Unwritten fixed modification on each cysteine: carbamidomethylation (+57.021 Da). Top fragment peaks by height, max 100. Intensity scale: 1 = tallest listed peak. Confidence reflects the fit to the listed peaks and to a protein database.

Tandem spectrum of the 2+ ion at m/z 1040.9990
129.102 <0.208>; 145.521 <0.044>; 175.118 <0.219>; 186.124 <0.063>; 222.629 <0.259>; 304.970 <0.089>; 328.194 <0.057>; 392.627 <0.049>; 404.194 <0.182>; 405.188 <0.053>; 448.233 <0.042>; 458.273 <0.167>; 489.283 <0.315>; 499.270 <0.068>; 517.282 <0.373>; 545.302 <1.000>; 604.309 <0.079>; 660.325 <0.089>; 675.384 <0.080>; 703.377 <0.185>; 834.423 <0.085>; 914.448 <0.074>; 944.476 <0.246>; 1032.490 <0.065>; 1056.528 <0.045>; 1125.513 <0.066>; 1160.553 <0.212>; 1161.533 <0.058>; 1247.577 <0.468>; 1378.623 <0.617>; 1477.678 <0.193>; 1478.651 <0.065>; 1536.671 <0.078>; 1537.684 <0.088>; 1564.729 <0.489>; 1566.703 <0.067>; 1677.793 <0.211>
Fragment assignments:
ion	m/z
y1	175.118
b2	186.124
b4	404.194
y4	458.273
a5	489.283
b5-18	499.270
b5	517.282
y5	545.302
b6	604.309
y6	660.325
a7	675.384
b7	703.377
b8	834.423
y9	944.476
p-17^2	1032.490
y11	1160.553
y12	1247.577
y13	1378.623
y14	1477.678
y15	1564.729
y16	1677.793
Peptide: KGSMISVMSSEGNIDSPVSR
Posterior probability: 0.99
Modifications: none; Calculated mass: 2079.9929 Da; Share of listed intensity explained: 80%; Bond coverage: 12 of 19; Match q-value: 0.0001; Protein: Neurofibromin (Nf1, Q04690); Position in protein: 876-895; Protein's organism: Mus musculus; Measured neutral mass: 2079.983 Da

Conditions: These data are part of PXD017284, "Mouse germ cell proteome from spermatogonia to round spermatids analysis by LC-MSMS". The biological source of the sample is Mus musculus. The sample: material: male germ cells; fraction: fraction 3. Proteins were cut into peptides with trypsin. Instrument: Q Exactive HF (fragmentation by HCD).